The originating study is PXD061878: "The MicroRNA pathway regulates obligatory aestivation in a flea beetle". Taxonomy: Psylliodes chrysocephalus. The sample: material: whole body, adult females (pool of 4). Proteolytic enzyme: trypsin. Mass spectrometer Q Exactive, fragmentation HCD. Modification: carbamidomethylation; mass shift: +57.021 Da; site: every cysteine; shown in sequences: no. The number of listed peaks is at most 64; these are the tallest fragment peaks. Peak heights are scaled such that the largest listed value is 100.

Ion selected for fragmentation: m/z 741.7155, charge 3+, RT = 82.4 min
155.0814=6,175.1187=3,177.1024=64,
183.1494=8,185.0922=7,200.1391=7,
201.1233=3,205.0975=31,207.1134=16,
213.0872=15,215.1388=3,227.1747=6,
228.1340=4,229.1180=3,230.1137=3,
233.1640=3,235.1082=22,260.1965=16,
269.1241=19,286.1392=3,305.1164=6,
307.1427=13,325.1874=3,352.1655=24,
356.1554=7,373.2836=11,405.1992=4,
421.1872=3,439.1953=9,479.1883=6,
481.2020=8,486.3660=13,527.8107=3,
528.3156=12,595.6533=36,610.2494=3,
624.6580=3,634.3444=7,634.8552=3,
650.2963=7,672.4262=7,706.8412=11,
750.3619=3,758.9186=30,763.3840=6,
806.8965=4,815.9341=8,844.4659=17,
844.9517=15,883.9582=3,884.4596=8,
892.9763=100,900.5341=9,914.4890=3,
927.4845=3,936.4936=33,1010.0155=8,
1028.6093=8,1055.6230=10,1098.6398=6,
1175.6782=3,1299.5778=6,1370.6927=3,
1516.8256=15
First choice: GFFSPGNPDEFKDLADILLK
Reliability: near certain
Lower-ranked matches: none found
PTMs: none | Precursor mass error: -0.6 ppm | Protein: Alpha-1,4 glucan phosphorylase (PSYICH_LOCUS817, A0A9P0CIF6) | Protein positions: 749-768 | Species: Psylliodes chrysocephalus | Measured neutral mass: 2222.125 Da | Peptide ends: one end was not made by the enzyme | Residues whose order the peaks leave open: G1-F2, P5-G6, P8-K12, D13-L14, A15-D16, L19-K20
Assigned peaks: {"260.1965": "y2", "373.2836": "y3", "486.3660": "y4", "672.4262": "y6", "900.5341": "y8", "1516.8256": "y13", "758.9186": "y13^2+", "815.9341": "y14^2+", "892.9763": "y16^2+", "936.4936": "y17^2+", "1010.0155": "y18^2+", "205.0975": "b2", "352.1655": "b3", "439.1953": "b4", "883.9582": "y16-18^2+", "884.4596": "y16-17^2+", "927.4845": "y17-18^2+", "421.1872": "b4-18", "177.1024": "a2", "155.0814": "internal PG", "185.0922": "internal SP", "201.1233": "internal DL-28", "207.1134": "internal FS-28", "213.0872": "internal PD", "227.1747": "internal IL", "229.1180": "internal DL", "235.1082": "internal FS", "269.1241": "internal PGN", "356.1554": "internal SPGN", "481.2020": "internal PGNPD", "610.2494": "internal PGNPDE"}